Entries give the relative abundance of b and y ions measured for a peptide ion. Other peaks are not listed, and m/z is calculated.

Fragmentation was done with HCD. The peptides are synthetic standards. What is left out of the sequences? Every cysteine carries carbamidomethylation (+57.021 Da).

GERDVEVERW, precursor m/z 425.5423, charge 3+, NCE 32
172.090 = 16 [b3++];
187.071 = 38 [b2];
205.097 = 61 [y1];
229.603 = 103 [b4++];
279.138 = 32 [b5++];
295.158 = 39 [y4++];
343.172 = 63 [b3];
343.659 = 14 [b6++];
361.198 = 289 [y2];
458.199 = 770 [b4];
490.241 = 878 [y3];
535.765 = 92 [b9++];
544.778 = 82 [y8++];
557.268 = 477 [b5];
589.309 = 999 [y4];
609.299 = 15 [y9++];
686.310 = 508 [b6];
718.352 = 240 [y5];
785.379 = 11 [b7];
817.420 = 7 [y6];
932.447 = 4 [y7]

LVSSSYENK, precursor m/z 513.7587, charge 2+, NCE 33
147.113 = 92 [y1];
213.160 = 304 [b2];
261.156 = 183 [y2];
300.192 = 26 [b3];
390.198 = 67 [y3];
553.262 = 69 [y4];
640.294 = 100 [y5];
727.326 = 114 [y6];
814.358 = 999 [y7];
913.426 = 119 [y8]

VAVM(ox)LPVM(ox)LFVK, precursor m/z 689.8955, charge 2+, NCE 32
147.113 = 79 [y1];
171.113 = 301 [b2];
246.181 = 51 [y2];
270.181 = 215 [b3];
393.250 = 59 [y3];
417.217 = 260 [b4];
425.249 = 49 [y7++];
481.791 = 30 [y8++];
506.334 = 41 [y4];
530.301 = 89 [b5];
555.309 = 81 [y9++];
604.843 = 90 [y10++];
627.353 = 13 [b6];
653.369 = 54 [y5];
726.422 = 16 [b7];
752.438 = 44 [y6];
849.490 = 999 [y7];
873.457 = 13 [b8];
962.574 = 351 [y8];
1109.610 = 181 [y9];
1208.678 = 39 [y10]

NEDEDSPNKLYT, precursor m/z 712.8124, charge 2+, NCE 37
120.066 = 378 [y1];
244.093 = 999 [b2];
283.129 = 569 [y2];
359.120 = 433 [b3];
488.162 = 137 [b4];
524.308 = 183 [y4];
603.189 = 141 [b5];
653.283 = 39 [b11++];
690.221 = 258 [b6];
735.404 = 222 [y6];
787.274 = 58 [b7];
822.436 = 92 [y7];
901.317 = 96 [b8];
937.463 = 42 [y8];
1029.412 = 151 [b9];
1066.505 = 60 [y9];
1142.496 = 503 [b10];
1181.532 = 101 [y10];
1305.559 = 30 [b11]

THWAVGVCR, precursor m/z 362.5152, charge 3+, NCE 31
168.078 = 8 [y2++];
175.119 = 184 [y1];
213.100 = 8 [b3++];
217.613 = 23 [y3++];
239.114 = 478 [b2];
246.123 = 5 [y4++];
295.658 = 4 [y5++];
335.150 = 543 [y2];
425.193 = 465 [b3];
434.218 = 131 [y3];
491.239 = 999 [y4];
496.230 = 355 [b4];
590.308 = 49 [y5];
595.299 = 6 [b5];
652.320 = 39 [b6];
661.345 = 24 [y6]

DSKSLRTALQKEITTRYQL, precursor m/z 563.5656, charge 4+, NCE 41
132.102 = 266 [y1];
203.066 = 69 [b2];
260.160 = 30 [y2];
344.193 = 26 [b6++];
410.238 = 51 [b11+++];
418.193 = 29 [b4];
423.224 = 35 [y3];
430.235 = 116 [b8++];
453.253 = 77 [b12+++];
486.777 = 97 [b9++];
550.807 = 103 [b10++];
579.325 = 73 [y4];
614.854 = 50 [b11++];
679.375 = 113 [b12++];
680.373 = 379 [y5];
781.420 = 999 [y6];
859.463 = 98 [b8];
894.504 = 458 [y7];
972.547 = 156 [b9];
1023.547 = 219 [y8];
1100.606 = 99 [b10];
1151.642 = 36 [y9]

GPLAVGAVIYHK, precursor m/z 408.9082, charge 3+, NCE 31
147.113 = 225 [y1];
155.081 = 697 [b2];
268.166 = 150 [b3];
280.663 = 110 [y4++];
284.172 = 635 [y2];
339.203 = 174 [b4];
438.271 = 92 [b5];
443.761 = 210 [y8++];
447.235 = 666 [y3];
479.279 = 99 [y9++];
560.319 = 831 [y4];
566.330 = 198 [b7];
659.388 = 263 [y5];
730.425 = 113 [y6];
787.446 = 999 [y7];
886.515 = 350 [y8]